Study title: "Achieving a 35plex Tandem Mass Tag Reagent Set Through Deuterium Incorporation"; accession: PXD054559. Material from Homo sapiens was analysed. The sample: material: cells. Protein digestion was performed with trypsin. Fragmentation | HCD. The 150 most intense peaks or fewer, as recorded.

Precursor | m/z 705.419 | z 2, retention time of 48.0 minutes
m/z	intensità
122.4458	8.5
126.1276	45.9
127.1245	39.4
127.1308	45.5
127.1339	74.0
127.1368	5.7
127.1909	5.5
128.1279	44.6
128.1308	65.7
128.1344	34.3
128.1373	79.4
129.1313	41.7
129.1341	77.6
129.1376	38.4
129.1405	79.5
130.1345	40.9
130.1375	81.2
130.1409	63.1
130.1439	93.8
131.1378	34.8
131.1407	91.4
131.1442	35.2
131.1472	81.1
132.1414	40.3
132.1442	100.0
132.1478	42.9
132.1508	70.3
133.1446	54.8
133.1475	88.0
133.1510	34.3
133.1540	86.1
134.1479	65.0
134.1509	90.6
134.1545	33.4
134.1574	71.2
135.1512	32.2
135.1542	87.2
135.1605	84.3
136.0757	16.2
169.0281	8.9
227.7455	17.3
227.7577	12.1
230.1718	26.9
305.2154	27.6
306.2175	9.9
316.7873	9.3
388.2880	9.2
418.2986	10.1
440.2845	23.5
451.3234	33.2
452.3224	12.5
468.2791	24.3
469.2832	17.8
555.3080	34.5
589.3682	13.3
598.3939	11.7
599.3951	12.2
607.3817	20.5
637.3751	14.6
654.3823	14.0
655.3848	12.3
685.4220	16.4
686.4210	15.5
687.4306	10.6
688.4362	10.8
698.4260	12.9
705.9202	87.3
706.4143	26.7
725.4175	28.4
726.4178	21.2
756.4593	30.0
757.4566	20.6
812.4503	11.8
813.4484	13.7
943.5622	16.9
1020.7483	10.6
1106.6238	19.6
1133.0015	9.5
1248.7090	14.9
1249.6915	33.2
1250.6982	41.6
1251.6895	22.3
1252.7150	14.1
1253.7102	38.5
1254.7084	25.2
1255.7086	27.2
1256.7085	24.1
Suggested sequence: (+304.21)-YSVASFK(+304.21), 0.99
Matched intensity: 79%; Cleavages seen: 6 of 6; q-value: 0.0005; Protein match: Myogenesis-regulating glycosidase (MYORG, Q6NSJ0); Position in protein: 455-461; Protein's organism: Homo sapiens; Neutral mass: 1408.823 Da; Order taken from the database: none
Peaks accounted for:
m/z 451.3234: y1
m/z 598.3939: y2
m/z 685.4220: y3
m/z 756.4593: y4
m/z 468.2791: b1
m/z 555.3080: b2
m/z 654.3823: b3
m/z 725.4175: b4
m/z 812.4503: b5
m/z 440.2845: a1
m/z 136.0757: imm. Y
m/z 305.2154: whole tag
m/z 126.1276: reporter ion
m/z 127.1245: reporter ion
m/z 127.1308: reporter ion
m/z 127.1339: reporter ion
m/z 127.1368: reporter ion
m/z 128.1279: reporter ion
m/z 128.1308: reporter ion
m/z 128.1344: reporter ion
m/z 128.1373: reporter ion
m/z 129.1313: reporter ion
m/z 129.1341: reporter ion
m/z 129.1376: reporter ion
m/z 129.1405: reporter ion
m/z 130.1345: reporter ion
m/z 130.1375: reporter ion
m/z 130.1409: reporter ion
m/z 130.1439: reporter ion
m/z 131.1378: reporter ion
m/z 131.1407: reporter ion
m/z 131.1442: reporter ion
m/z 131.1472: reporter ion
m/z 132.1414: reporter ion
m/z 132.1442: reporter ion
m/z 132.1478: reporter ion
m/z 132.1508: reporter ion
m/z 133.1446: reporter ion
m/z 133.1475: reporter ion
m/z 133.1510: reporter ion
m/z 133.1540: reporter ion
m/z 134.1479: reporter ion
m/z 134.1509: reporter ion
m/z 134.1545: reporter ion
m/z 134.1574: reporter ion
m/z 135.1512: reporter ion
m/z 135.1542: reporter ion
m/z 135.1605: reporter ion
m/z 306.2175: whole tag isotope
m/z 452.3224: y1 isotope
m/z 655.3848: b3 isotope
m/z 726.4178: b4 isotope
m/z 757.4566: y4 isotope